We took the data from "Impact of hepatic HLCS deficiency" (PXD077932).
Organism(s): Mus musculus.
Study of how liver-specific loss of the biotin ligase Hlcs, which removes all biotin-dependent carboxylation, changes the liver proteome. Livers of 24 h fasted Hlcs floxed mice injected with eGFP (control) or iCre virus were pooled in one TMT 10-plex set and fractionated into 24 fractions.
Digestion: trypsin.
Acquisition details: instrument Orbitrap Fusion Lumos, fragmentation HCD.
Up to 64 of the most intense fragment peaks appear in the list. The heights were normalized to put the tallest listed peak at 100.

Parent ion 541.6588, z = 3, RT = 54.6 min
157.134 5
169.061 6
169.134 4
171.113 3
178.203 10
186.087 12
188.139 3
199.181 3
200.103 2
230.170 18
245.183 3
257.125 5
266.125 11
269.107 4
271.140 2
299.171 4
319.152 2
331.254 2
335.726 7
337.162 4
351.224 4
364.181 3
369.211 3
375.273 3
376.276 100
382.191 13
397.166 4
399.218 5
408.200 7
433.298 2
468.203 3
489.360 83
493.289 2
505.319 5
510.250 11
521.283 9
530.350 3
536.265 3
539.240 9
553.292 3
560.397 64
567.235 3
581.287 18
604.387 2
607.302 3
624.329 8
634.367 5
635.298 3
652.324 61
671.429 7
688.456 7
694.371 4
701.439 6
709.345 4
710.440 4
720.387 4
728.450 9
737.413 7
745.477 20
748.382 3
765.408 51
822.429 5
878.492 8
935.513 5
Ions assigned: int. LG (171.11); int. GQ (186.09); int. QA (200.10); whole tag (230.17); y2^2+ (245.18); int. GQA (257.13); int. HQ (266.13); int. MH (269.11); int. QAA (271.14); int. LGQ (299.17); int. HQA (337.16); b3-H2O (364.18); y1 (376.28); b3 (382.19); int. MHQ (397.17); int. HQAA (408.20); int. MHQA (468.20); y2 (489.36); b4 (510.25); a5 (553.29); y3 (560.40); b5 (581.29); a6 (624.33); b6-NH3 (635.30); b6 (652.32); y4-NH3 (671.43); y4 (688.46); y5-NH3 (728.45); a7 (737.41); y5 (745.48); b7-NH3 (748.38); b7 (765.41); b8 (878.49); b9 (935.51)
Ranking: {"LMHQAALLGQALK(tmt)": "99%"}
PTMs: a TMT 6/10/11-plex tag on K13 | Molecular formula: C70[13C]4H128N19[15N]O18S | Monoisotopic mass: 1621.9541 Da | Error: +0.3 ppm | Protein match: Thioredoxin reductase 1, cytoplasmic (Txnrd1, Q9JMH6) | Residues: 183-195 | Taxon: Mus musculus | Neutral mass: 1621.955 Da | Order not fixed by the main ion series: L1-H3